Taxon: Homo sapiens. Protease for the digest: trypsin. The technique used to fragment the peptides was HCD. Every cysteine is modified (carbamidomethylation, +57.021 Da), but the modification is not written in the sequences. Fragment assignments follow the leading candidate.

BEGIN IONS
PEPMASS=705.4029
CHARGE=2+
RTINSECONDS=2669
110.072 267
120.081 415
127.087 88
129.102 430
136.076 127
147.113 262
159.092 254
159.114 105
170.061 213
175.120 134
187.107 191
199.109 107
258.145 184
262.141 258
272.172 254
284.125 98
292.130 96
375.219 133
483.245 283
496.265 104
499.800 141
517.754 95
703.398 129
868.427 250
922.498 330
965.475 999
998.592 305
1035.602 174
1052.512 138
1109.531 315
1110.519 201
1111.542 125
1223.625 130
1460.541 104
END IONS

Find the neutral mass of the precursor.
First m/z − 1.00728, then × 2: 1408.791 Da.

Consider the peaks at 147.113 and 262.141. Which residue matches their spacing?
The spacing comes out at 115.028. That corresponds to aspartate (D), residue mass 115.027.

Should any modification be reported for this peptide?
No, there is none to report.

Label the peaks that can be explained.
147.113  y1
262.141  y2
375.219  y3
703.398  y6
998.592  y9
499.800  y9++
922.498  b9
1035.602  b10
129.102  y1-H2O
284.125  int GPE

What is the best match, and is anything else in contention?
KGPEPVVSQIIDK (0.99)

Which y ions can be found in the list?
y1, y2, y3, y6 and y9.

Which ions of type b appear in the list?
b9 and b10.

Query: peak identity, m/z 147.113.
The peak at m/z 147.113 belongs to y1, i.e. the last residue (K), charge 1+.

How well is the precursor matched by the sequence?
Since the calculated m/z is 705.4036, the error works out to -0.9 ppm.